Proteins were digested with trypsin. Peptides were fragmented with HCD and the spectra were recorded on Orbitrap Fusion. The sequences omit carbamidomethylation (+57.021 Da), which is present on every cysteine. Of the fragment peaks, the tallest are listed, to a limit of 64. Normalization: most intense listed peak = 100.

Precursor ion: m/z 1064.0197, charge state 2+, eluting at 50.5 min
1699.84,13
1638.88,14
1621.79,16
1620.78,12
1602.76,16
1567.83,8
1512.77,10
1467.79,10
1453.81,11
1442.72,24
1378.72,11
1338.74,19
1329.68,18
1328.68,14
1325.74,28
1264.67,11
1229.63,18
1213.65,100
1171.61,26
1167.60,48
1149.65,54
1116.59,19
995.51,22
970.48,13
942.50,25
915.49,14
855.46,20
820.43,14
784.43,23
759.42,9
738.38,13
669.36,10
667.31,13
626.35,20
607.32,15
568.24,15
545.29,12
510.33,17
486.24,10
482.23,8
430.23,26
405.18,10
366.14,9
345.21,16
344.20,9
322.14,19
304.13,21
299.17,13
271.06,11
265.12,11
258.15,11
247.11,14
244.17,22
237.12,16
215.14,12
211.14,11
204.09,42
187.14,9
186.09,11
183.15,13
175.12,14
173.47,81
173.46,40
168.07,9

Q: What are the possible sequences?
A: YTYGTVNDPPLM[Oxidation]TIAETPK
How sure: confident

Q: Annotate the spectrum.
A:
y2	244.17
y3	345.21
y5	545.29
y7	759.42
y10	1116.59
y11	1213.65
y11++	607.32
y12	1328.68
y13	1442.72
y16	1699.84
b2	265.12
y11-CH4SO	1149.65
y12-CH4SO	1264.67
y13-CH4SO	1378.72
b2-H2O	247.11
b5-H2O	568.24
b6-H2O	667.31
a2	237.12
GTV internal	258.15
TYG-H2O internal	304.13
TYG internal	322.14
PPLM[Oxidation]TI internal	669.36
y12 M+1	1329.68
Probably co-isolated: LANAELTMIPQNTTPVPADK, 2+, precursor 1062.55. Ions: b3 299.17, y4 430.23, y6 626.35, y11 1167.60, y14 1512.77